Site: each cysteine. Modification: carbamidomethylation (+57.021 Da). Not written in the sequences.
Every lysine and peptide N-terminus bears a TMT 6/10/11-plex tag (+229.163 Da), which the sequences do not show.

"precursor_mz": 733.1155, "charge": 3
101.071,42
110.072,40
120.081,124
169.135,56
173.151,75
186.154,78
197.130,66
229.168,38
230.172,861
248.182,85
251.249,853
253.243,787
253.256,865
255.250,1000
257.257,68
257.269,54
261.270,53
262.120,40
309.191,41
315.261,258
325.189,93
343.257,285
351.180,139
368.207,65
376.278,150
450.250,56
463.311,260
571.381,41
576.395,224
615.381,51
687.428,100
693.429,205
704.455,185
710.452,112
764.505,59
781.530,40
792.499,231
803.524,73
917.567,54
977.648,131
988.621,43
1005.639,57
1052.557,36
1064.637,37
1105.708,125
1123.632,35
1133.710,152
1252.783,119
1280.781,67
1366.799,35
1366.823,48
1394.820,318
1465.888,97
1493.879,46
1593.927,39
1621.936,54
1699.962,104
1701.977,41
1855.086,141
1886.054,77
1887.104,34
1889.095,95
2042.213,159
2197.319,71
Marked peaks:
* 376.278 = y1
* 463.311 = y2
* 576.395 = y3
* 704.455 = y4
* 803.524 = y5
* 917.567 = y6
* 1064.637 = y7
* 1855.086 = y14
* 343.257 = b1
* 710.452 = b4
* 1005.639 = b7
* 1133.710 = b8
* 1280.781 = b9
* 1394.820 = b10
* 1493.879 = b11
* 1621.936 = b12
* 687.428 = y4-NH3
* 693.429 = b4-NH3
* 792.499 = b5-NH3
* 988.621 = b7-NH3
* 315.261 = a1
* 977.648 = a7
* 1105.708 = a8
* 1252.783 = a9
* 1366.823 = a10
* 1465.888 = a11
* 325.189 = internal PVQ
* 368.207 = internal PNR
* 101.071 = immonium Q
* 120.081 = immonium F
* 230.172 = intact tag
Rank 1: LPNRVPVQFNVQLSK (99%)
Modifications: only the fixed ones
Explained intensity: 47%
Bond coverage: 10 of 14
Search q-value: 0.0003
Stretches of unproven order: P2-R4, V5-V7

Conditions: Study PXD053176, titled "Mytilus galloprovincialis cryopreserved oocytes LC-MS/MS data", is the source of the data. Source species: Mytilus galloprovincialis. Sample conditions: material: oocytes; multiplexed conditions: seawater control, DMSO 1.5 M, ethylene glycol 1.5 M, each cryoprotectant with flash freezing or monitored slow freezing; fraction: 8. The peptides come from proteins digested with trypsin. Mass spectrometer used: LTQ Orbitrap Elite.